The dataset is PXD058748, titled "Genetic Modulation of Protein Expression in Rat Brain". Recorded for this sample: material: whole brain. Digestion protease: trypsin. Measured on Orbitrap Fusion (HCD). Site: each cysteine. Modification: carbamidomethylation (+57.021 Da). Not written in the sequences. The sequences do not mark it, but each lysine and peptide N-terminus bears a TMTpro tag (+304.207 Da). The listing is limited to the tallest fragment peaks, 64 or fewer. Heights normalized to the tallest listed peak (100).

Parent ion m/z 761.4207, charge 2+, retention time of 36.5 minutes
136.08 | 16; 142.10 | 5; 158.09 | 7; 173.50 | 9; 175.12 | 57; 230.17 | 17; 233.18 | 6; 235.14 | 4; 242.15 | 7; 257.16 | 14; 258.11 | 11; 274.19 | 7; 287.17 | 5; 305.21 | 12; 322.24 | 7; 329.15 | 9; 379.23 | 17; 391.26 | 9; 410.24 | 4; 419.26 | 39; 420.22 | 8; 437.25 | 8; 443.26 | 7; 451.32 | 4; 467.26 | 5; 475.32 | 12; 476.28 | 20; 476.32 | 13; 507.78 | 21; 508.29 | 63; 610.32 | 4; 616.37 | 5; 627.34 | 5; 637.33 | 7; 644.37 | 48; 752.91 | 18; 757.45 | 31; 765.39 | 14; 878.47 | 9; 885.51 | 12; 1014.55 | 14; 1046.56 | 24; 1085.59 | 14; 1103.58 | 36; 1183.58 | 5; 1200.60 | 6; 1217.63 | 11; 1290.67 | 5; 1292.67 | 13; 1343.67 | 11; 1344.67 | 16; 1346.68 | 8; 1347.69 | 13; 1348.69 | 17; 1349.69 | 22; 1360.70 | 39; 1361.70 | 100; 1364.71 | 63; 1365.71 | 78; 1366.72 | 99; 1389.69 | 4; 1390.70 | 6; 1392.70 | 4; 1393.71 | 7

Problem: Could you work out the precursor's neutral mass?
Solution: Applying (m/z − 1.00728) × 2 yields 1520.827 Da.

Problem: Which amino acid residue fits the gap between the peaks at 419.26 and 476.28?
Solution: The gap is 57.02, which matches glycine (G), residue mass 57.02.

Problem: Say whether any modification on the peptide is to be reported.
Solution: No modification to report.

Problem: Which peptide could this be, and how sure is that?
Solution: NGPALQEAYVR - 0.99

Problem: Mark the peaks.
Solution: [(136.08, "Imm-Y"), (158.09, "y1-NH3"), (175.12, "y1"), (242.15, "internal LQ"), (257.16, "y2-NH3"), (258.11, "internal QE"), (274.19, "y2"), (305.21, "tag ion"), (329.15, "internal QEA"), (391.26, "a1"), (410.24, "internal PALQ"), (419.26, "b1"), (420.22, "y3-NH3"), (437.25, "y3"), (476.28, "b2"), (508.29, "y4"), (610.32, "internal PALQEA"), (616.37, "a4"), (627.34, "b4-NH3"), (637.33, "y5"), (644.37, "b4"), (752.91, "prec-NH3²⁺"), (757.45, "b5"), (765.39, "y6"), (878.47, "y7"), (885.51, "b6"), (1014.55, "b7"), (1046.56, "y9"), (1085.59, "b8"), (1103.58, "y10")]

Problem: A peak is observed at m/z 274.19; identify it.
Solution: m/z 274.19 represents y2, namely the last 2 residues (VR), charge 1+.

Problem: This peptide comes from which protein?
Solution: Drebrin-like protein (Dbnl, Q9JHL4), residues 8 to 18.

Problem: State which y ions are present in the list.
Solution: y1, y2, y3, y4, y5, y6, y7, y9 and y10.